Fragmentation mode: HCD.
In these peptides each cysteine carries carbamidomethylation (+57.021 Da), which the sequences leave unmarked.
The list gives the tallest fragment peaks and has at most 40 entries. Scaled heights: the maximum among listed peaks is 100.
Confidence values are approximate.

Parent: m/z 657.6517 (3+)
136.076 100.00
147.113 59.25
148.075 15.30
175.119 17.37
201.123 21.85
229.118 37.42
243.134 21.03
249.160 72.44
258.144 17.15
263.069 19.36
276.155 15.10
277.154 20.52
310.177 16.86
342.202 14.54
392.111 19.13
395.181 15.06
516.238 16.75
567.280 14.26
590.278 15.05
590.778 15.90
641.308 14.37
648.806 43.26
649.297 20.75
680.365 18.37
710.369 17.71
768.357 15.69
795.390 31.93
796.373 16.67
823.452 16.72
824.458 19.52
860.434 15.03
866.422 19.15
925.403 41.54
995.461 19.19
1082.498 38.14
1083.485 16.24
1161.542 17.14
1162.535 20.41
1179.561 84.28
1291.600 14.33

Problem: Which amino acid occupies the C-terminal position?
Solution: K, that is, lysine.

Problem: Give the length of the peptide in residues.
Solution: A total of 17 residues.

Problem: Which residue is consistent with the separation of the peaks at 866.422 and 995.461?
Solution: For a gap of 129.039, the match is glutamate (E), with residue mass 129.043.

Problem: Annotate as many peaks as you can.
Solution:
y1 147.11
y2 310.18
y4 567.28
y5 680.37
y6 795.39
y7 866.42
y8 995.46
y9 1082.50
y10 1179.56
y10++ 590.28
b2 277.15
b12 1291.60
y10-H2O 1161.54
y10-NH3 1162.54
a2 249.16
internal IS 201.12
internal DL 229.12
internal LE 243.13
imm. Y 136.08
y10++ isotope 590.78

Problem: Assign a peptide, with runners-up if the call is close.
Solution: YISTQQAPSEADLEQYK
How sure: 0.99

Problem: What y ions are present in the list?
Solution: y1, y2, y4, y5, y6, y7, y8, y9 and y10.